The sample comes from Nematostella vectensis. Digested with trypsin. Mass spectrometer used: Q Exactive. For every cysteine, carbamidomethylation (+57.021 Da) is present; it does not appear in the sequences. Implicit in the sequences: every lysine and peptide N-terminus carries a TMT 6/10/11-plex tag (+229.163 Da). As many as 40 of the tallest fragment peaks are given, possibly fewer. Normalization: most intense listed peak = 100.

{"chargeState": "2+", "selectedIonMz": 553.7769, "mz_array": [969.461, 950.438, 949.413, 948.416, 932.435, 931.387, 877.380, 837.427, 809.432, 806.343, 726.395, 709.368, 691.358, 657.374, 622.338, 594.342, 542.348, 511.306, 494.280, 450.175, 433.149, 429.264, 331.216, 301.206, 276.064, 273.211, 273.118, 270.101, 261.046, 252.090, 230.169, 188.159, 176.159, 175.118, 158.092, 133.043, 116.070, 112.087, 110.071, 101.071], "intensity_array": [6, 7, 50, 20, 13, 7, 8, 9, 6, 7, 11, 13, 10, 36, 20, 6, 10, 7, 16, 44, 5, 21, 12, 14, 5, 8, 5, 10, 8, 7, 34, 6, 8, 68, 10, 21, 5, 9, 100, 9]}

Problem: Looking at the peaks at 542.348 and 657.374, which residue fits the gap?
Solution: The observed gap, 115.026, agrees with the residue mass of aspartate (D), 115.027.

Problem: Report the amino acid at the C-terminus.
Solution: Arginine, written R.

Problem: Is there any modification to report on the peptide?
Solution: None to report.

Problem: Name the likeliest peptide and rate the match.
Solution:
1. AQLDCDR	firm

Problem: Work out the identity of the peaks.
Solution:
* 101.071 = immonium Q
* 112.087 = immonium R-NH3
* 133.043 = immonium C(cam)
* 158.092 = y1-NH3
* 175.118 = y1
* 230.169 = tag ion
* 273.118 = y2-NH3
* 273.211 = a1
* 301.206 = b1
* 429.264 = b2
* 433.149 = y3-NH3
* 450.175 = y3
* 542.348 = b3
* 657.374 = b4
* 806.343 = y6
* 932.435 = b6